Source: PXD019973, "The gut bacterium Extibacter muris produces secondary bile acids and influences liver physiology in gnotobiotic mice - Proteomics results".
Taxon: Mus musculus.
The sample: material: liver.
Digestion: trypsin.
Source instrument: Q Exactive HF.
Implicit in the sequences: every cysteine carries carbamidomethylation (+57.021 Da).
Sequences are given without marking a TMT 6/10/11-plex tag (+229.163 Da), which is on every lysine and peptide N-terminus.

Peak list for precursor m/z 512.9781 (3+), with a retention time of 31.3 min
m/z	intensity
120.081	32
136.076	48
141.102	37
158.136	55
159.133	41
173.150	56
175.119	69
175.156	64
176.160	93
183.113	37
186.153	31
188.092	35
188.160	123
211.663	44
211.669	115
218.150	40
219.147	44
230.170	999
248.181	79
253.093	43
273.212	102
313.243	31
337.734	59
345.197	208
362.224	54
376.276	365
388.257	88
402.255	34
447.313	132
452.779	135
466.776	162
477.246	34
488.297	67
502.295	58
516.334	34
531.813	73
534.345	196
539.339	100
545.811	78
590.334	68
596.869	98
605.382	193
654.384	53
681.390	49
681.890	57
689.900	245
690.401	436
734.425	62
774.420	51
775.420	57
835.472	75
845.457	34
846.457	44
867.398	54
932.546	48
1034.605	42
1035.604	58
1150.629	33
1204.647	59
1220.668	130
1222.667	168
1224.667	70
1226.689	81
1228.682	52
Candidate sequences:
1) DKTEASAK | 0.99
PTMs: only the fixed ones
Explained intensity: 43%
Bonds covered: 7 of 7
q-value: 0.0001
Residues whose order the peaks leave open: none
Ions assigned:
* 230.170 = whole tag
* 345.197 = b1
* 376.276 = y1
* 402.255 = b3 2+
* 447.313 = y2
* 466.776 = b4 2+
* 502.295 = b5 2+
* 516.334 = y3-H2O
* 534.345 = y3
* 545.811 = b6 2+
* 596.869 = y7 2+
* 605.382 = y4
* 734.425 = y5
* 835.472 = y6
* 932.546 = b4